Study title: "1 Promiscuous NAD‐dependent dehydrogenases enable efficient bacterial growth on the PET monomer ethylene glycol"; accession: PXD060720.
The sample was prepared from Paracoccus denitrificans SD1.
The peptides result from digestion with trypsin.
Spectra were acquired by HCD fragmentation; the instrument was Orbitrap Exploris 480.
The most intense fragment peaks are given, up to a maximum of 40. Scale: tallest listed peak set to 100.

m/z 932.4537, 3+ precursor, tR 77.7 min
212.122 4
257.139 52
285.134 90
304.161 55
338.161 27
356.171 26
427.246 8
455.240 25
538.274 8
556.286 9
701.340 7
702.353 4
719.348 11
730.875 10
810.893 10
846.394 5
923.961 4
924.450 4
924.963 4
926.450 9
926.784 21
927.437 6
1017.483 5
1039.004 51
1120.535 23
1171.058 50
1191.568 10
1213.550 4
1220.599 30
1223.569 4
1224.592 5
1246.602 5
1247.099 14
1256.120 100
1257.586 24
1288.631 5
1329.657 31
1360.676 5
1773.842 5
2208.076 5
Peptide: HFAVTYPDQFELRPFTPVSGSDER 90%
Formula: C127H183N33O39
Monoisotopic mass: 2794.3351 Da
Mass error: +1.5 ppm
Matched intensity: 89%
From protein: DUF4910 domain-containing protein (Pden_0089, A1AY62)
Protein positions: 270-293
Neutral mass: 2794.339 Da
Stretches of unproven order: P7-E11, L12-R13, P14-F15, P17-D22, E23-R24
Labelled peaks: 257.139 -> a2, 285.134 -> b2, 304.161 -> y2, 338.161 -> b3-H2O, 356.171 -> b3, 427.246 -> a4, 455.240 -> b4, 538.274 -> b5-H2O, 556.286 -> b5, 701.340 -> b6-H2O, 719.348 -> b6, 730.875 -> y13++, 846.394 -> y8, 923.961 -> y16-H2O++, 924.450 -> y16-NH3++, 924.963 -> b15++, 926.450 -> p-H2O+++, 926.784 -> p-NH3+++, 1039.004 -> y18++, 1120.535 -> y19++, 1171.058 -> y20++, 1191.568 -> y11, 1220.599 -> y21++, 1246.602 -> b22++, 1247.099 -> y22-H2O++, 1256.120 -> y22++, 1329.657 -> y23++